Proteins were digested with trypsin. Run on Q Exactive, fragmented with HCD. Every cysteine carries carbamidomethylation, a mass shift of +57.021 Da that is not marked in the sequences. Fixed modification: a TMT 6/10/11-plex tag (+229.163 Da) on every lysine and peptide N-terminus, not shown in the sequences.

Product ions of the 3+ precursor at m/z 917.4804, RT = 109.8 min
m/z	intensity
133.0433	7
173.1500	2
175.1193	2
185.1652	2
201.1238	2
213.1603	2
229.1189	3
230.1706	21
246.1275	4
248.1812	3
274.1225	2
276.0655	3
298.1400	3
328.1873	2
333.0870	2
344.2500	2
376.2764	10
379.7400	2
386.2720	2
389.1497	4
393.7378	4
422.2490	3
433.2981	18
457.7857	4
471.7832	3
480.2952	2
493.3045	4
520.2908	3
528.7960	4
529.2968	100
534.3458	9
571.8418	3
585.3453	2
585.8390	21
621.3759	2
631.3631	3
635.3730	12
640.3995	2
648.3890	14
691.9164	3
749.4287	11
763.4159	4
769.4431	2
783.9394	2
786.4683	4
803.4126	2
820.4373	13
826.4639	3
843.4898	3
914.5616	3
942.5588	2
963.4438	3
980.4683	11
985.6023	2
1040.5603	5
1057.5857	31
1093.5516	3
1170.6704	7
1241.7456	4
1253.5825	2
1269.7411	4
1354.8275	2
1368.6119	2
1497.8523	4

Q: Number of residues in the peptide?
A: Residue count: 21.

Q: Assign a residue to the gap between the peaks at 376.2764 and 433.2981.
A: Between the peaks lies a gap of 57.0217, matching glycine (G), for which the residue mass is 57.0215.

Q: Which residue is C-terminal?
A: K = lysine.

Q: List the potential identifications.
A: RISAEGVDIVLDCLCGDNTGK
Confidence in the match: 99%

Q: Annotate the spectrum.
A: b8(2+) 529.2968 | b8 1057.5857 | whole tag 230.1706 | b9(2+) 585.8390 | y2 433.2981 | y4 648.3890 | y6 820.4373 | b10(2+) 635.3730 | y7 980.4683 | b12(2+) 749.4287 | y1 376.2764 | y3 534.3458 | b9 1170.6704 | immonium C(cam) 133.0433 | b8-NH3 1040.5603 | b5(2+) 393.7378 | b5 786.4683 | int(CL-CO) 246.1275 | b10 1269.7411 | b12 1497.8523 | a10 1241.7456 | y5 763.4159 | int(LDC) 389.1497 | int(DC) 276.0655 | int(DI) 229.1189 | b7(2+) 471.7832 | a7 914.5616 | y8 1093.5516 | b6(2+) 422.2490 | b6 843.4898 | b8-H2O(2+) 520.2908 | b11(2+) 691.9164 | b6-NH3 826.4639 | y4-NH3 631.3631 | y7-NH3 963.4438 | b1 386.2720 | int(CGD) 333.0870 | int(IV-CO) 185.1652 | b5-NH3 769.4431 | y10 1368.6119 | y9 1253.5825 | int(VDI) 328.1873 | int(IS) 201.1238 | y6-NH3 803.4126 | int(IV) 213.1603 | int(CL) 274.1225 | b4-NH3 640.3995 | b7 942.5588

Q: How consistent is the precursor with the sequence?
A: Against the calculated m/z of 917.4788, the error is +1.8 ppm.